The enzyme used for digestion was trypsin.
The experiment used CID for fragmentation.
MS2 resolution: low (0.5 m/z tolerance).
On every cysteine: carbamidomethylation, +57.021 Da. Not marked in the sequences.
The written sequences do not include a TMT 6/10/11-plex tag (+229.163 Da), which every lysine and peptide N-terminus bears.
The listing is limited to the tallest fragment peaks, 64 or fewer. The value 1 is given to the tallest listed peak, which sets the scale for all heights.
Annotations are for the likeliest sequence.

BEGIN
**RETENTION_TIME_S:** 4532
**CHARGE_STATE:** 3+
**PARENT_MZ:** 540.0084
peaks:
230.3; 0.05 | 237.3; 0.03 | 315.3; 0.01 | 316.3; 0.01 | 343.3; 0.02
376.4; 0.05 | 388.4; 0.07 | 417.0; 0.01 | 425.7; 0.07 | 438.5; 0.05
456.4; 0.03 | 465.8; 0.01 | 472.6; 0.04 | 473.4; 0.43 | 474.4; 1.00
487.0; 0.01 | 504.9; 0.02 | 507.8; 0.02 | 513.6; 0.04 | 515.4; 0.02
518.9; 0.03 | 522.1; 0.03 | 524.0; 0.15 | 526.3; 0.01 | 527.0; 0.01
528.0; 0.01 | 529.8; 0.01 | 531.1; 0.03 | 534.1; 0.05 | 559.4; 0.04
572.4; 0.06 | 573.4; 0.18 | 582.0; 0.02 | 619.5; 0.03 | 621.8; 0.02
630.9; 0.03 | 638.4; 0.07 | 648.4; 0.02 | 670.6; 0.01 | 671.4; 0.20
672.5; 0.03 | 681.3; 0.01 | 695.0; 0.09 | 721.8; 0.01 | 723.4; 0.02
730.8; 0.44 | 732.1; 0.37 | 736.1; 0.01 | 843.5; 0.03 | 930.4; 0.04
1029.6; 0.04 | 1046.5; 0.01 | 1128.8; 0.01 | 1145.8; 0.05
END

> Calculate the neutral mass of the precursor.
1617.003 Da [(m/z − 1.00728) × 3].

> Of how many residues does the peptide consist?
Peptide length = 10 residues.

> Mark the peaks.
376.4: y1 +K
473.4: y2 +P
237.3: y2^2
572.4: y3 +V
671.4: y4 +V
843.5: y6 +GD
638.4: y9^2 +LYR
343.3: b1 +L
619.5: b3 +LY
474.4: b6^2 +RGD
524.0: b7^2 +V
1145.8: b8 +V
438.5: b2-H2O
1029.6: b7-NH3
534.1: prec-H2O^3
672.5: y4 isotope

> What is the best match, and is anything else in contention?
LLYRGDVVPK
Probability: 0.99